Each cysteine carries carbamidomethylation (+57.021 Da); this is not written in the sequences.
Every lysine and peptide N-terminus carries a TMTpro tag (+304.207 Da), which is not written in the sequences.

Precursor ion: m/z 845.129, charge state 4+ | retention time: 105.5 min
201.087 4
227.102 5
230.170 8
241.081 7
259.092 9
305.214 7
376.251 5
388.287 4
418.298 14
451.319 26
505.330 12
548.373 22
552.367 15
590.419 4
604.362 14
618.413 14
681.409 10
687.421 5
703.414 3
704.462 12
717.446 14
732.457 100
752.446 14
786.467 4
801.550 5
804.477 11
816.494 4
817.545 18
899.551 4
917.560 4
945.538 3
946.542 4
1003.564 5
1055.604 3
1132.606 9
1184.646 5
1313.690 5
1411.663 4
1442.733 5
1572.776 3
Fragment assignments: 451.319 y1 +K; 552.367 y2 +T; 681.409 y3 +E; 752.446 y4 +A; 376.251 b1 +A; 604.362 b3 +LD; 717.446 b4 +I; 804.477 b5 +S; 917.560 b6 +L; 786.467 b5-H2O; 899.551 b6-H2O; 1411.663 b10-H3PO4; 305.214 cleaved tag
Proposed sequence: ALDISLS[Phospho]S[Phospho]EEEEEGDEEEAVAETK
Assignment confidence: strong
Modified residues: phosphorylation on S7 and phosphorylation on S8
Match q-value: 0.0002
Source protein: pre-rRNA 2'-O-ribose RNA methyltransferase FTSJ3 (Ftsj3, Q9DBE9)
Position in protein: 329-352
Protein's organism: Mus musculus
Neutral mass: 3376.487 Da
Order not shown by the fragments: L2-D3, S7-V20

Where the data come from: Organism of origin: Mus musculus. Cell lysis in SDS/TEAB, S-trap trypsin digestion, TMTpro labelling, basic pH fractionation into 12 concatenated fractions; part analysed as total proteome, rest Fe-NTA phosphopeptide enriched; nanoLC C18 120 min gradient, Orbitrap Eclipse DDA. Proteins were subjected to digestion with trypsin.